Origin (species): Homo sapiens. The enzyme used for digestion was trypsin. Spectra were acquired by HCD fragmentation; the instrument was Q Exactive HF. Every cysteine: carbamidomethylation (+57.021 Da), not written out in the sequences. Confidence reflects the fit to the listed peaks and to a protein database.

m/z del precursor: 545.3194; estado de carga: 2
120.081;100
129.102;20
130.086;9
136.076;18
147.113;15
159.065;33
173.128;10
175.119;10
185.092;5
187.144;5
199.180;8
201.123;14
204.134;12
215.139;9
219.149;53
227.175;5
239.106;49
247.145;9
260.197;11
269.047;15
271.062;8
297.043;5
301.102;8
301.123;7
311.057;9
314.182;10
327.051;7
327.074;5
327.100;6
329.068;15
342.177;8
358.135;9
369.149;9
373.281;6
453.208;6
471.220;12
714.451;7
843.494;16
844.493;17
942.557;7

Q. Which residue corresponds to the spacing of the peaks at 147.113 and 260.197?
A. Gap of 113.084 observed, consistent with residue mass 113.084 for leucine or isoleucine (L/I).

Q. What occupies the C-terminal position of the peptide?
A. Lysine (K)

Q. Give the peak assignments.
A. 147.113: y1, 260.197: y2, 373.281: y3, 714.451: y6, 843.494: y7, 942.557: y8, 247.145: b2, 129.102: y1-H2O, 130.086: y1-NH3, 219.149: a2, 342.177: NNL internal, 358.135: ENN internal, 471.220: ENNL internal, 120.081: imm(F), 844.493: y7 iso1

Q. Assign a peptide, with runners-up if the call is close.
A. FVENNLILK - secure

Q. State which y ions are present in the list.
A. y1, y2, y3, y6, y7 and y8.

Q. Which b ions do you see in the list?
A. b2.

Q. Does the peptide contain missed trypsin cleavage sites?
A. No.

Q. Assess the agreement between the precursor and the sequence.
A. The mass error is +1.1 ppm, as the calculated m/z is 545.3188.